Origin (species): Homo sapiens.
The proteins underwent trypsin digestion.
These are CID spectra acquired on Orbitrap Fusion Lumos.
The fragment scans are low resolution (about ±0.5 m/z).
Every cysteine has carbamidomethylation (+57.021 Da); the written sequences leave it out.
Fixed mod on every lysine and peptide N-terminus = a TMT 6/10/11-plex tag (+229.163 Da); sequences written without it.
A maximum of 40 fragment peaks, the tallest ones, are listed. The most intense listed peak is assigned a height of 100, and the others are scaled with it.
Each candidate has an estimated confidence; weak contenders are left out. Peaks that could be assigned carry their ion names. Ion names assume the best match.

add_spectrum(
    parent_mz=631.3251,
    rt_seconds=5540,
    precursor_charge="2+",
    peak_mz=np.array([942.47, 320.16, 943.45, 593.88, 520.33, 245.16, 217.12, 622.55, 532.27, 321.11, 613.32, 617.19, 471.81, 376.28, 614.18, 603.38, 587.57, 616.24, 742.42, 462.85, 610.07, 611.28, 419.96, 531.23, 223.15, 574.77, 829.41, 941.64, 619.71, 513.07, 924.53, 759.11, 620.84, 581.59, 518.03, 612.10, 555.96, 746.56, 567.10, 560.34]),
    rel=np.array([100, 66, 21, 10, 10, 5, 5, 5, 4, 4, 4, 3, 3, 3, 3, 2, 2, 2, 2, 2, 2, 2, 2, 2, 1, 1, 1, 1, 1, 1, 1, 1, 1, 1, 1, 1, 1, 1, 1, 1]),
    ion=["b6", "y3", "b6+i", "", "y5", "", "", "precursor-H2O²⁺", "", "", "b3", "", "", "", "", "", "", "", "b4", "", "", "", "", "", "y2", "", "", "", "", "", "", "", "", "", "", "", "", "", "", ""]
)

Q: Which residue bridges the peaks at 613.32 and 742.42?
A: The spacing comes out at 129.10. That corresponds to glutamate (E), residue mass 129.04.

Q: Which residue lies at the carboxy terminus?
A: Glycine, written G.

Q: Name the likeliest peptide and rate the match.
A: YYGESLPFG
Conf.: near certain

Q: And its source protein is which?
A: Lysosomal Pro-X carboxypeptidase (PRCP, P42785), residues 124 to 132.

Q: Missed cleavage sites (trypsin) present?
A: Zero.

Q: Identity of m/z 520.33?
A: At m/z 520.33 the ion is y5, which denotes the last 5 residues (SLPFG), charge 1+.

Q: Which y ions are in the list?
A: y2, y3 and y5.